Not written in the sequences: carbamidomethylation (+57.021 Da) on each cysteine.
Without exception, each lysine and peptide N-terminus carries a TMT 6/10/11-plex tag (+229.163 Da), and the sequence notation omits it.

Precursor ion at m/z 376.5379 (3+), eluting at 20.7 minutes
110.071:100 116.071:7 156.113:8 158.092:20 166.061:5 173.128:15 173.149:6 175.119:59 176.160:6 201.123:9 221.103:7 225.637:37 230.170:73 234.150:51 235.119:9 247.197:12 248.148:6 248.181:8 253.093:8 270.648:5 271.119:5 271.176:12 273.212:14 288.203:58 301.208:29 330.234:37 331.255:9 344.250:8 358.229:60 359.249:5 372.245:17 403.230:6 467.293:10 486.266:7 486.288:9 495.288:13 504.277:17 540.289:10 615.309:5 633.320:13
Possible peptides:
#1 QHEESIR: 0.60
#2 QHEESLR: 0.40
The sequence fits with Ile and with Leu.
Ion assignments (best match): y1 = 175.119; y2 = 288.203; y4 = 504.277; y5 = 633.320; b1 = 358.229; b2 = 495.288; b2++ = 248.148; y1-NH3 = 158.092; y2-NH3 = 271.176; y4-H2O = 486.266; y5-H2O = 615.309; a1 = 330.234; a2 = 467.293; int. SI-CO = 173.128; int. SI = 201.123; immonium H = 110.071; whole tag = 230.170

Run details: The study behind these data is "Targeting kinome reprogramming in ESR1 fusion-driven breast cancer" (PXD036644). Species listed for the study: Homo sapiens and Mus musculus. The proteins had been digested by trypsin. The measurements used LTQ Orbitrap as the mass spectrometer and HCD for fragmentation.